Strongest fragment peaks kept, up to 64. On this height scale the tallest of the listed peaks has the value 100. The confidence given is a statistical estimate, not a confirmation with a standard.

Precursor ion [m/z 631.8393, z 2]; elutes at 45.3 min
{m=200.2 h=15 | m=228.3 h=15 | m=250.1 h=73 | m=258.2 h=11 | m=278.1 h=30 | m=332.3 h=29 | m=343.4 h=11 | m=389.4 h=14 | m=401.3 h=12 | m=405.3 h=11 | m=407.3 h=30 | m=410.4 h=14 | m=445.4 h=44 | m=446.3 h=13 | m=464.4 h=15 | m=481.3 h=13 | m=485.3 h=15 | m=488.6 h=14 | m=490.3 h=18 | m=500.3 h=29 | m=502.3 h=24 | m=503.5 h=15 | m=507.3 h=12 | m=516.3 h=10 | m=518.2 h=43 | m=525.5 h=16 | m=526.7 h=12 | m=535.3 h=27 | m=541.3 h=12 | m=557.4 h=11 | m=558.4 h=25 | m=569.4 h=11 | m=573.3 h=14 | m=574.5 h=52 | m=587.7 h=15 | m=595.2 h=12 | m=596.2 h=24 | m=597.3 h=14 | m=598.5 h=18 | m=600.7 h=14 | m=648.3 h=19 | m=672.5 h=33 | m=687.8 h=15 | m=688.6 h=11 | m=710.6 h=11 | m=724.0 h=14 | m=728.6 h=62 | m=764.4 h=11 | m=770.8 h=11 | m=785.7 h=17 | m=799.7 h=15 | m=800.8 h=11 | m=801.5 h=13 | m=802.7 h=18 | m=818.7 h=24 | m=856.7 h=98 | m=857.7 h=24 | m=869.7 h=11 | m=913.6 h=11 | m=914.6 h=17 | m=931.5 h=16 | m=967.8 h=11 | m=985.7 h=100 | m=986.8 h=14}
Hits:
1) [Carbamidomethyl]-GYEGAIGLIGQK (likely, 70%)
2) something else (long shot, 30%)
Interpreted peaks:
a(2) 250.1
y(2)-NH3 258.2
b(2) 278.1
y(3) 332.3
b(3) 407.3
y(4) 445.4
b(4) 464.4
a(5) 507.3
b(5) 535.3
y(5) 558.4
y(6)-NH3 598.5
y(7) 728.6
y(8) 799.7
y(9) 856.7
y(9) 13C 857.7
b(9)-H2O 913.6
b(9) 931.5
y(10) 985.7
y(10) 13C 986.8

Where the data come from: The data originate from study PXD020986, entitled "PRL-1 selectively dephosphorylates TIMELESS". The biological source of the sample is Drosophila melanogaster. Experimental condition: strain: S2; material: cells, immunoprecipitated gel band. The proteins underwent trypsin digestion. Instrument: LTQ Orbitrap Elite (fragmentation by CID). Fragment m/z values are accurate only to about 0.5.